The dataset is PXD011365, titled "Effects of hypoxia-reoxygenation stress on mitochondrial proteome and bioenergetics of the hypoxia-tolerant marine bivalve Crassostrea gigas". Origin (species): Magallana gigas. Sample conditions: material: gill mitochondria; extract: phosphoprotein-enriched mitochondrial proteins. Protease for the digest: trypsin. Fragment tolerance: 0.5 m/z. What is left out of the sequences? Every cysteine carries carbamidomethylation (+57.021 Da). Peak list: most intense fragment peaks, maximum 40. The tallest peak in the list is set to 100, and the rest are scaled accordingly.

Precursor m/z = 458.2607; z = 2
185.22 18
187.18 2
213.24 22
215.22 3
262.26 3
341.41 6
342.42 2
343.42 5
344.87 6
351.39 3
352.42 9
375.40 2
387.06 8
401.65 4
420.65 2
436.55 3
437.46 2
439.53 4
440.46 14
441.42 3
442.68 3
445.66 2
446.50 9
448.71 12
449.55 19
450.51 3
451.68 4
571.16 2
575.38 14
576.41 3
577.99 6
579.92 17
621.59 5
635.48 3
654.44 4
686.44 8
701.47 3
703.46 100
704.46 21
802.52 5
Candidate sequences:
* IVQEALDK (almost certain)
PTMs: none
Chemical formula: C40H70N10O14
Calculated monoisotopic mass: 914.5073 Da
Mass error: -0.5 ppm
Matched intensity: 67%
Bond coverage: 6 of 7
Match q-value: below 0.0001
Neutral mass: 914.507 Da
Peak annotations: 262.26 = y2+; 375.40 = y3+; 446.50 = y4+; 575.38 = y5+; 703.46 = y6+; 352.42 = y6++; 802.52 = y7+; 213.24 = b2+; 341.41 = b3+; 654.44 = b6+; 686.44 = y6-NH3+; 185.22 = a2+; 449.55 = precursor-H2O++; 576.41 = y5+ isotope; 704.46 = y6+ isotope